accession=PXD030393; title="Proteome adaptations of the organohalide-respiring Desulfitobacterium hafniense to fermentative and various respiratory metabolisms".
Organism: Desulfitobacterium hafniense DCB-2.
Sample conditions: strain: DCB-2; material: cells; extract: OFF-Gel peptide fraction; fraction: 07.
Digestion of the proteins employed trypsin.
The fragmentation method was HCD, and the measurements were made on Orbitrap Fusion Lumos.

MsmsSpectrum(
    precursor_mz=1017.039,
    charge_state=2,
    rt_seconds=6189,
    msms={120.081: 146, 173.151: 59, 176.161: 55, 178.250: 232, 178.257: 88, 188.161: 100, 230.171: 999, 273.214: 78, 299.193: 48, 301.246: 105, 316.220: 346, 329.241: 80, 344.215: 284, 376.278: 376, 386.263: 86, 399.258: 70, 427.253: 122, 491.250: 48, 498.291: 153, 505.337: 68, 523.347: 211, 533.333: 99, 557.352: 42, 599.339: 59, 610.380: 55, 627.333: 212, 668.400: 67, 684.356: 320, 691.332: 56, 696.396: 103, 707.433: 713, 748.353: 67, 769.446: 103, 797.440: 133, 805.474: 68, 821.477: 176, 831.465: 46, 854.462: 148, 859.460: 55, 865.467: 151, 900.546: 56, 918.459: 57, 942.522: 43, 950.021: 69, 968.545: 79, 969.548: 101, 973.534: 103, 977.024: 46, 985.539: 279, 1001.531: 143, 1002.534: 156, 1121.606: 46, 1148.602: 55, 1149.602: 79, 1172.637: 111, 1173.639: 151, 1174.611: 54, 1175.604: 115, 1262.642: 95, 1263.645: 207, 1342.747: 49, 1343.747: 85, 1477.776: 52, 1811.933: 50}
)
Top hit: (+229.16)-NM(+15.99)AEGIGFFNPSFK(+229.16), confident, 99%
PTMs: a TMT 6/10/11-plex tag on the N-terminus, oxidation on M2 and a TMT 6/10/11-plex tag on K14
Explained intensity: 64%
Cleavages seen: 12 of 13
Taxon: Desulfitobacterium hafniense
Order taken from the database: A3-E4
Ion assignments: {"imm F": 120.081, "tag ion": 230.171, "a1": 316.220, "b1": 344.215, "y1": 376.278, "b2-CH4SO": 427.253, "b2": 491.250, "b3-CH4SO": 498.291, "y2-H2O": 505.337, "y2": 523.347, "y3": 610.380, "b4-CH4SO": 627.333, "b5-CH4SO": 684.356, "b4": 691.332, "y4": 707.433, "b5": 748.353, "b6-CH4SO": 797.440, "y5": 821.477, "b7-CH4SO": 854.462, "b7": 918.459, "y6": 968.545, "b8-CH4SO": 1001.531, "b8-CH4SO M+1": 1002.534, "b9-CH4SO": 1148.602, "y8": 1172.637, "y8 M+1": 1173.639, "b10-CH4SO": 1262.642, "y10": 1342.747}